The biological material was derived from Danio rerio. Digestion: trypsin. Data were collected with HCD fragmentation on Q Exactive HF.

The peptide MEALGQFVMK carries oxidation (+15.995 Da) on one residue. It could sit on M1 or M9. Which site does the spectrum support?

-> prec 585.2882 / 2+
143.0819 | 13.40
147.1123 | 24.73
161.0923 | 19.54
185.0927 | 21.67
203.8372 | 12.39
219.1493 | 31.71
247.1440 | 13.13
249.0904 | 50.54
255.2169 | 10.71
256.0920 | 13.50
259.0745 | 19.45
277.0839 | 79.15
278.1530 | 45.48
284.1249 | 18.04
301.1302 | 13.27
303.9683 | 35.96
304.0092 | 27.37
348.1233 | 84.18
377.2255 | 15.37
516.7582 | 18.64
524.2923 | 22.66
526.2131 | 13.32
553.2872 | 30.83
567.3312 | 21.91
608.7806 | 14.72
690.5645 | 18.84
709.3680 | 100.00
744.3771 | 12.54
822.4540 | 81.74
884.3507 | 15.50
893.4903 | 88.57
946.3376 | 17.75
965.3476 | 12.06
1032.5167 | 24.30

The ion evidence from b3 at 348.1233, y6 at 709.3680 and y8 at 893.4903 matches a modified M1 and not a modification on M9. Modification site M1, peptide M(ox)EALGQFVMK.

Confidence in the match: high
Labelled peaks: 147.1123: y1, 278.1530: y2, 377.2255: y3, 524.2923: y4, 709.3680: y6, 822.4540: y7, 893.4903: y8, 277.0839: b2, 348.1233: b3, 259.0745: b2-H2O, 284.1249: b3-CH4SO, 249.0904: a2, 553.2872: precursor-CH4SO++, 219.1493: int(FV-CO), 247.1440: int(FV)